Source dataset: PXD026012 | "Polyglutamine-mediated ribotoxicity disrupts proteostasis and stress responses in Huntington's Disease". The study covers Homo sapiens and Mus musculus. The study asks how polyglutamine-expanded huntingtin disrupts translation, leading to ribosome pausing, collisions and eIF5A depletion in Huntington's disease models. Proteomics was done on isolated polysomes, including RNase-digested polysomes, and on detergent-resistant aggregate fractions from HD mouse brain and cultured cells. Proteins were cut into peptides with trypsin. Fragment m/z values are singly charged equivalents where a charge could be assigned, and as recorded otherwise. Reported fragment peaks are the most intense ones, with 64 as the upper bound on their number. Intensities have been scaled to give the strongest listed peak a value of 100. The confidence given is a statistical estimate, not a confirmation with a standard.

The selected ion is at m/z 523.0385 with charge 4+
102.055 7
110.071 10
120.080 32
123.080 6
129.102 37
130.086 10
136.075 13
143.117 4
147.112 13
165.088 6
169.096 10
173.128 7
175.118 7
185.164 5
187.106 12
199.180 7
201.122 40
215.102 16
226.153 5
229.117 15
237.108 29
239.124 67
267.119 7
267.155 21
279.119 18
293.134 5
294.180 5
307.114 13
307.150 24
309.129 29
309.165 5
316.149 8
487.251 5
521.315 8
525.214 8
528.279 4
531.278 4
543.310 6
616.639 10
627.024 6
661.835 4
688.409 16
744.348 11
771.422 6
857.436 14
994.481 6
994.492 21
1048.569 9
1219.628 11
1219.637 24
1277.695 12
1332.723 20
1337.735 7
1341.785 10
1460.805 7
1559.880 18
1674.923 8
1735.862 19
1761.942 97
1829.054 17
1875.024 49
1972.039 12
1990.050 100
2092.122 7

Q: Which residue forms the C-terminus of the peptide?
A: Lysine, written K.

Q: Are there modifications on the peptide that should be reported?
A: The answer is no.

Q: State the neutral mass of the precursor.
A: Computed: 2088.125 Da. Method: (m/z − 1.00728) × 4.

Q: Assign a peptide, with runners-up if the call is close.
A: {"VDISDVKIPKHLTDAYFK": "99%"}

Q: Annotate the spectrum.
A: y1 147.112, y2 294.180, y4 528.279, y6 744.348, y7 857.436, y8 994.492, y10 1219.637, y11 1332.723, y12 1460.805, y13 1559.880, y14 1674.923, y15 1761.942, y16 1875.024, y17 1990.050, b2 215.102, y1-H2O 129.102, y1-NH3 130.086, y17-H2O 1972.039, a2 187.106, internal IS-CO 173.128, internal IS 201.122, internal PK 226.153, internal DI 229.117, internal DIS 316.149, imm(H) 110.071, imm(F) 120.080, imm(Y) 136.075

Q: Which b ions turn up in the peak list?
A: b2.